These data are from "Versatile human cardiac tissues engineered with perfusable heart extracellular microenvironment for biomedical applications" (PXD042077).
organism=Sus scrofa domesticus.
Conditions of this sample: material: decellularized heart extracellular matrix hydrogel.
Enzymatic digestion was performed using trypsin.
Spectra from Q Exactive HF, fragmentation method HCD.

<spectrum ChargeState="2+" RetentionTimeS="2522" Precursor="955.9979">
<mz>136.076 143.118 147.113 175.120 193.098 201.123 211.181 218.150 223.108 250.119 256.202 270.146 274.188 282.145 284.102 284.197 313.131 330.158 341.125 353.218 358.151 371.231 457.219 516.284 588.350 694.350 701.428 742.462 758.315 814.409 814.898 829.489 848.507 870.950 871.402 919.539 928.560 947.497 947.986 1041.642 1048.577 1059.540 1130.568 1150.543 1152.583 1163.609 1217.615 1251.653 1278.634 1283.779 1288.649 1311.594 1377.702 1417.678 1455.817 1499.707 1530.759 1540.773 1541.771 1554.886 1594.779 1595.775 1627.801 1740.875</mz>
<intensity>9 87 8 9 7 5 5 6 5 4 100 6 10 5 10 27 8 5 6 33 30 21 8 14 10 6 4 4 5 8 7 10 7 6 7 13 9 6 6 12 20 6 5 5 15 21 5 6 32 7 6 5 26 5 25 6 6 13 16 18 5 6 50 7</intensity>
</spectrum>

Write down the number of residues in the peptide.
Length: 16 residues.

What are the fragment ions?
147.113 y1 +K
218.150 y2 +A
588.350 y5 +RDV
701.428 y6 +I
848.507 y7 +F
919.539 y8 +A
1048.577 y9 +E
1163.609 y10 +D
1278.634 y11 +D
1377.702 y12 +V
1540.773 y13 +Y
1627.801 y14 +S
814.409 y14(2+)
1740.875 y15 +L
870.950 y15(2+)
284.197 b2 +[+57.0215]-LL
371.231 b3 +S
1594.779 b13
201.123 y2-NH3
353.218 b3-H2O
516.284 b4-H2O
143.118 a1
256.202 a2
947.497 precursor-NH3(2+)
136.076 imm Y
1541.771 y13 iso1
1595.775 b13 iso1

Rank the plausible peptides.
1) [+57.0215]-LLSYVDDEAFIRDVAK: 0.85
2) something unlisted: 0.15

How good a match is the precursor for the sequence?
The calculated value is m/z 955.9965, and the resulting error is +1.4 ppm.